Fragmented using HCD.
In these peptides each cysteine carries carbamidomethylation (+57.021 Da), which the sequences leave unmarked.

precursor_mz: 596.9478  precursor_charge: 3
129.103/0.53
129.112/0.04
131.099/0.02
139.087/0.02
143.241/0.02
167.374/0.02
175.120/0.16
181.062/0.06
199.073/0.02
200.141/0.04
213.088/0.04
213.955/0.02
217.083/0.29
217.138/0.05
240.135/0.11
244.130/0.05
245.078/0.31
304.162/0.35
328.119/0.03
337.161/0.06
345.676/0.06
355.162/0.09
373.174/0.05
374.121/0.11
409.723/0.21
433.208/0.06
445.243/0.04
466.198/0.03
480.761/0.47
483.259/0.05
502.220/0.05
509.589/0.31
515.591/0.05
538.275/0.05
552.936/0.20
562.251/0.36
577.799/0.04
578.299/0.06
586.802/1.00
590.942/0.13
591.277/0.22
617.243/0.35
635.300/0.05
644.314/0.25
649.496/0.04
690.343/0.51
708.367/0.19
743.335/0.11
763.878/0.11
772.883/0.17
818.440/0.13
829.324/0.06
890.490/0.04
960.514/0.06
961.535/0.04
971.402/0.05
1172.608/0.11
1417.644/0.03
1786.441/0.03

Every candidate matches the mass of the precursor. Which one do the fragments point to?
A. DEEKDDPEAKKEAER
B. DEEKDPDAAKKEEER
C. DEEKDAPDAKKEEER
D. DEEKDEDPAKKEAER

B - DEEKDPDAAKKEEER. Count the b and y ions that match: 15 for A, 24 for B, 20 for C and 12 for D.

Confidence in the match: secure
Ions assigned:
| m/z | ion |
|---|---|
| 175.120 | y1+ +R |
| 304.162 | y2+ +E |
| 433.208 | y3+ +E |
| 562.251 | y4+ +E |
| 690.343 | y5+ +K |
| 345.676 | y5++ |
| 818.440 | y6+ +K |
| 409.723 | y6++ |
| 445.243 | y7++ +A |
| 960.514 | y8+ +A |
| 480.761 | y8++ |
| 538.275 | y9++ +D |
| 1172.608 | y10+ +P |
| 586.802 | y10++ |
| 644.314 | y11++ +D |
| 708.367 | y12++ +K |
| 772.883 | y13++ +E |
| 515.591 | y13+++ |
| 245.078 | b2+ +DE |
| 374.121 | b3+ +E |
| 502.220 | b4+ +K |
| 617.243 | b5+ +D |
| 829.324 | b7+ +PD |
| 971.402 | b9+ +AA |
| 743.335 | b13++ |
| 337.161 | y5-NH3++ |
| 577.799 | y10-H2O++ |
| 763.878 | y13-H2O++ |
| 217.083 | a2+ |
| 590.942 | p-H2O+++ |
| 591.277 | p-NH3+++ |
| 200.141 | int. AK |
| 213.088 | int. DP |
| 244.130 | int. KD |
| 355.162 | int. PDAA |
| 373.174 | int. EKD |
| 483.259 | int. PDAAK |
| 578.299 | y10-H2O++ isotope |